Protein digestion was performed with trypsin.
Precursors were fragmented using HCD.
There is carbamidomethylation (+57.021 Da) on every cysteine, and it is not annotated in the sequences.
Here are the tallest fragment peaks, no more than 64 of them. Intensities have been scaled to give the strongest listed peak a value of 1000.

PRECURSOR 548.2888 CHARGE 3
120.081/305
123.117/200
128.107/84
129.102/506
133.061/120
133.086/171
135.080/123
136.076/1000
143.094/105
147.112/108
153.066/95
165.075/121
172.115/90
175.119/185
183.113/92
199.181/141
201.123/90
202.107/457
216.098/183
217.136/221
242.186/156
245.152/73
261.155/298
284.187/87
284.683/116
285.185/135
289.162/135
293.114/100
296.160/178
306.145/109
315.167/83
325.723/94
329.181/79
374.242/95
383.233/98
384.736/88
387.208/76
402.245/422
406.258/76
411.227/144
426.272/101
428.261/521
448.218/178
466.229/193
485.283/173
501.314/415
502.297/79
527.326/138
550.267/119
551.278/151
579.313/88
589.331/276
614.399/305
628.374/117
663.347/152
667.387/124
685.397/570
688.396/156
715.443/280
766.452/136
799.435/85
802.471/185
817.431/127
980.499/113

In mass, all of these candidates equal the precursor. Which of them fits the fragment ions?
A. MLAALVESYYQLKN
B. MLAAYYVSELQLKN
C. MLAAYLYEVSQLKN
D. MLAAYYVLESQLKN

Answer C: MLAAYLYEVSQLKN. Matched b and y fragment ions: 5 for A, 6 for B, 11 for C and 7 for D.

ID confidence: very high, 99%
What each peak is:
136.076	Y immonium
261.155	y2
589.331	y5
217.136	a2
688.396	y6
663.347	b6
817.431	y7
133.061	y1
550.267	b5
980.499	y8
306.145	int. AAY
374.242	y3
799.435	y7-H2O
315.167	int. VSQ
502.297	y4
329.181	int. SQL
387.208	b4